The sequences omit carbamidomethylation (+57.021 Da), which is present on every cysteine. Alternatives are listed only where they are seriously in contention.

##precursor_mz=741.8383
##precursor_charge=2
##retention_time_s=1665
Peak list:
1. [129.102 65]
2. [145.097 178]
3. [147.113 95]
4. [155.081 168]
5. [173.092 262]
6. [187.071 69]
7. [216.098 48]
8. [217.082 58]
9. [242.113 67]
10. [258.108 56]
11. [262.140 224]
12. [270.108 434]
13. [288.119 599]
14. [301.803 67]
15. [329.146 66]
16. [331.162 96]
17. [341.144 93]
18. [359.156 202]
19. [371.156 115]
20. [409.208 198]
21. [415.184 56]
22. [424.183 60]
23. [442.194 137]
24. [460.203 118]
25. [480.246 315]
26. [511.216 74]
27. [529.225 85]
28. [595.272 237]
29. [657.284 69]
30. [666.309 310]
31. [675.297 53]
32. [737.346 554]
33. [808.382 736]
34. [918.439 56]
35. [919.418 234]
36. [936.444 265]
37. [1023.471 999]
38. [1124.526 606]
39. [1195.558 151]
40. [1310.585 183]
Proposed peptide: ATDATSQAAADAFDK (99%)
Elemental formula: C61H95N17O26
Monoisotopic mass: 1481.6634 Da
Share of listed intensity explained: 95%
Backbone bonds with an ion: 13 of 14
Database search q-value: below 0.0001
Organism: Sordaria macrospora
Measured neutral mass: 1481.662 Da
Order not shown by the fragments: A1-T2
Fragment assignments: 147.113 y1, 262.140 y2, 409.208 y3, 480.246 y4, 595.272 y5, 666.309 y6, 737.346 y7, 808.382 y8, 936.444 y9, 1023.471 y10, 1124.526 y11, 1195.558 y12, 1310.585 y13, 173.092 b2, 288.119 b3, 359.156 b4, 460.203 b5, 675.297 b7, 129.102 y1-H2O, 918.439 y9-H2O, 919.418 y9-NH3, 155.081 b2-H2O, 270.108 b3-H2O, 341.144 b4-H2O, 442.194 b5-H2O, 529.225 b6-H2O, 657.284 b7-H2O, 145.097 a2, 331.162 a4, 187.071 int DA, 216.098 int SQ, 217.082 int TD, 258.108 int AAD, 329.146 int AAAD

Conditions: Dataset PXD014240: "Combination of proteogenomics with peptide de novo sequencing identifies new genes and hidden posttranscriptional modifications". This one is from Sordaria macrospora. Experimental condition: strain: R19027 (wild type); genotype: wild type; genome: PRJNA391581; material: mycelium; time: 7 days; medium: BMM liquid medium; method: trypsin digestion, pH 8. Enzymatic digestion was performed using trypsin.